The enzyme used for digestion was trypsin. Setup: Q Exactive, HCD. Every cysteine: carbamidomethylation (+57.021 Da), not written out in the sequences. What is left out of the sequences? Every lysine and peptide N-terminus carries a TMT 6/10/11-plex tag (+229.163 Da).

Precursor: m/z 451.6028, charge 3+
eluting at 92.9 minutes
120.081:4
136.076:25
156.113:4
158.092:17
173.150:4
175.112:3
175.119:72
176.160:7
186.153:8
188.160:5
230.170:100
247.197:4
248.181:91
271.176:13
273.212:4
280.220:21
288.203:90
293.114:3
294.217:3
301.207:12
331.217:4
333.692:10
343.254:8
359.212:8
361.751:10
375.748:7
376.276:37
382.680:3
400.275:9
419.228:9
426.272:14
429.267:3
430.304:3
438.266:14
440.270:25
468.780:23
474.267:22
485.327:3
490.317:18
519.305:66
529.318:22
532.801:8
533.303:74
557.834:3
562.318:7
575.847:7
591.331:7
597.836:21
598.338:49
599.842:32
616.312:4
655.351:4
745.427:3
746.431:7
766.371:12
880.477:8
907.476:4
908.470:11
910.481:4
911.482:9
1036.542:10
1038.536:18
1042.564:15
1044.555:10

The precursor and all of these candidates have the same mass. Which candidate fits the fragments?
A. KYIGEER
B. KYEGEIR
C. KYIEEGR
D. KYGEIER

Candidate B.

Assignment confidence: 99%
Explained peaks: 136.076 = imm Y, 158.092 = y1-NH3+, 175.119 = y1+, 230.170 = intact tag, 271.176 = y2-NH3+, 288.203 = y2+, 294.217 = b1++, 375.748 = b2++, 440.270 = b3++, 468.780 = b4++, 474.267 = y4+, 533.303 = b5++, 766.371 = y6+